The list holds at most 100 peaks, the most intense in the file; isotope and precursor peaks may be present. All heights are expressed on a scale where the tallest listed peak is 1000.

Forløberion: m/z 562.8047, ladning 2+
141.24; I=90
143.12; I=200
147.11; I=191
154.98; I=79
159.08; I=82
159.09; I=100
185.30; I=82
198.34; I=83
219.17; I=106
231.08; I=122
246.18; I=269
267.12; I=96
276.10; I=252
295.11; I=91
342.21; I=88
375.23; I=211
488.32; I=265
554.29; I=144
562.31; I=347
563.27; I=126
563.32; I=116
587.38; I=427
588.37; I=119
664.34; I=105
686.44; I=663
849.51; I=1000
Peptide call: SGMYVVIEVK [99%]
Elemental formula: C51H85N11O15S
Precursor error: +0.1 ppm
Explained intensity: 68%
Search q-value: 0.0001
Organism: Homo sapiens
Order not fixed by the main ion series: S1-M3
What each peak is: y1 147.11; y2 246.18; int(MY-CO) 267.12; b3 276.10; int(MY) 295.11; int(VIE) 342.21; y3 375.23; y4 488.32; precursor-NH3++ 554.29; y5 587.38; y6 686.44; y7 849.51

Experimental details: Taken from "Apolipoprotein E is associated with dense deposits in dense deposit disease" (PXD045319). Sample species: Homo sapiens. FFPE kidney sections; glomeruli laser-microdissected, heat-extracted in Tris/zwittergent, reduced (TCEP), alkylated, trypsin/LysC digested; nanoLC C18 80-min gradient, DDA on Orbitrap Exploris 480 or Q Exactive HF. Conditions of this sample: material: laser-microdissected glomeruli (FFPE kidney biopsy); clinical group: dense deposit disease. For digestion, trypsin was used.